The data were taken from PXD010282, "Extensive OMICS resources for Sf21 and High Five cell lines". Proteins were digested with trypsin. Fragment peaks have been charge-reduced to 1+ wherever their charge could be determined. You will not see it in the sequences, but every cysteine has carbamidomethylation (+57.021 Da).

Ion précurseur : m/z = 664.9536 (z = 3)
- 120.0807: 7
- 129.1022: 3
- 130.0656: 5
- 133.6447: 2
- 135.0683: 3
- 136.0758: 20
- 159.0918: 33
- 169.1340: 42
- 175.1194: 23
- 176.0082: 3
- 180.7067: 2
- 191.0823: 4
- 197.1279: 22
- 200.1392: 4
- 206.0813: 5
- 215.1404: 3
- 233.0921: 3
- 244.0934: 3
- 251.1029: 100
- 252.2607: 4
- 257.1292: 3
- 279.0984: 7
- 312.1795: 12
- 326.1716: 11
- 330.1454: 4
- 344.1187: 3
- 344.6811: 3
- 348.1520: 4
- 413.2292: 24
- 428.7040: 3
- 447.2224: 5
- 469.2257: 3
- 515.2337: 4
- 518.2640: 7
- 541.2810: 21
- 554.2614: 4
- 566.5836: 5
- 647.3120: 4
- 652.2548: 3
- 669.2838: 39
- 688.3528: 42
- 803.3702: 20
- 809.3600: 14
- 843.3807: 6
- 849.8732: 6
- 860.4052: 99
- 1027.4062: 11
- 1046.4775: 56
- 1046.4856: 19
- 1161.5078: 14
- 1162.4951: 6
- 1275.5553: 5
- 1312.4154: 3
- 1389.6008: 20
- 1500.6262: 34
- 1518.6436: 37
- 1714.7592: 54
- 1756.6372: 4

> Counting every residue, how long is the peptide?
The peptide is 16 residues long.

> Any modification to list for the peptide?
No reportable modification.

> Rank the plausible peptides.
  DYPVENNDWGDFQTHR	near certain

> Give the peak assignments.
y1 175.12
y2 312.18
y3 413.23
y4 541.28
y5 688.35
y5 2+ 344.68
y7 860.41
y8 1046.48
y9 1161.51
y10 1275.56
y11 1389.60
y12 1518.64
y13 2+ 809.36
y14 1714.76
b2 279.10
y7-NH3 843.38
y8-NH3 2+ 515.23
y12-H2O 1500.63
a2 251.10
a3 348.15
int PV-CO 169.13
int PV 197.13
int EN 244.09
int PVE 326.17
int NND 344.12
int PVENN 554.26
int PVENND 669.28
immonium F 120.08
immonium Y 136.08
immonium W 159.09

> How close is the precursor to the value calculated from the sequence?
Theoretical m/z = 664.9539, thus error = -0.4 ppm.

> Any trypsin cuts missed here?
Missed cleavages: none.